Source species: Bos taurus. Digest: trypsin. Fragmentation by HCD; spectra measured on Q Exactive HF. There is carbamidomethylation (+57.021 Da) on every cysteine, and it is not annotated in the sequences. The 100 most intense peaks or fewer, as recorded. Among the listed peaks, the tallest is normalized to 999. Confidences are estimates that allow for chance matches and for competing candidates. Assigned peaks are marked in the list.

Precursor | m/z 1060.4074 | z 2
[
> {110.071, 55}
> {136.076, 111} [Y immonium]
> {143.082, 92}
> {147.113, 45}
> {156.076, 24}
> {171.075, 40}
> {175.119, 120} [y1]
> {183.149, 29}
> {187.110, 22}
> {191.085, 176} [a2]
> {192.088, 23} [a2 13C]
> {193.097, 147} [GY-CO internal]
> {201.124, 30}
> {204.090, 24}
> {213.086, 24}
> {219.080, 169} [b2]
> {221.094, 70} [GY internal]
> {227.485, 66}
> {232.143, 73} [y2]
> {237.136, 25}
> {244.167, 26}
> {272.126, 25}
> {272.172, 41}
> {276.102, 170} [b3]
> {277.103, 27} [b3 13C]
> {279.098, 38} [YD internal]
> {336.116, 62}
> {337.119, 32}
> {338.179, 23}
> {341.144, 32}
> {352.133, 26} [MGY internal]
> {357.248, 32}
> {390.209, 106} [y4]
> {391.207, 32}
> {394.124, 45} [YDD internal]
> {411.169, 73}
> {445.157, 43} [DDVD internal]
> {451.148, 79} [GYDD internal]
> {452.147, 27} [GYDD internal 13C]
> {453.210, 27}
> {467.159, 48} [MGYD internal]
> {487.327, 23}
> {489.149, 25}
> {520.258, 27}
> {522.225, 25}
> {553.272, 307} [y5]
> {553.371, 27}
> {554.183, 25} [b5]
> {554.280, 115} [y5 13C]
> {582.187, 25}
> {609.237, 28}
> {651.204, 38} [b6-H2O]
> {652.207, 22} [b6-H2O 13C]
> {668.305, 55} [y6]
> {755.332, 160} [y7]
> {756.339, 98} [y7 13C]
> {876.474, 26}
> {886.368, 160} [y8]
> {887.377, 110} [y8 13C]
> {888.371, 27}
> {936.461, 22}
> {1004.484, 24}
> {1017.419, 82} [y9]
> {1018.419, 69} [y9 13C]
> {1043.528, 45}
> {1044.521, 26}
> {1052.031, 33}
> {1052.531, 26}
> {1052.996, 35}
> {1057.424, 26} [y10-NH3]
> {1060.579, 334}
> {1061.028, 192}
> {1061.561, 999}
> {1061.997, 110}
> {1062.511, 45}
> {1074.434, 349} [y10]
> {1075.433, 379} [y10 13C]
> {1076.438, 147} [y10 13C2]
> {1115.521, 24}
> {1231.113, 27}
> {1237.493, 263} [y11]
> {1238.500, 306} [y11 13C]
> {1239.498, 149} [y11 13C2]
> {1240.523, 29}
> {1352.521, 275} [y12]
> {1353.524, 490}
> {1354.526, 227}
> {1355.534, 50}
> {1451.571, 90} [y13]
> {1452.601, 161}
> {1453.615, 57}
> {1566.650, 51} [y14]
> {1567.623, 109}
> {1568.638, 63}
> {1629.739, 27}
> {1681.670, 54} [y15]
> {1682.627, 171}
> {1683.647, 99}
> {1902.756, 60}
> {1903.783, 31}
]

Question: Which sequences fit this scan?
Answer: SMGYDDVDYGMMSDYGTGR 99%

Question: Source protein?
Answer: Catenin delta 1 (CTNND1, A0ABI0NUK1), residues 288 to 306.

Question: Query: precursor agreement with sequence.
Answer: Against the calculated m/z of 1060.4057, the error is +1.6 ppm.

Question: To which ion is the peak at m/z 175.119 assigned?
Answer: That's y1 at m/z 175.119, in other words the last residue (R), charge 1+.

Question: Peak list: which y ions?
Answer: y1, y2, y4, y5, y6, y7, y8, y9, y10, y11, y12, y13, y14 and y15.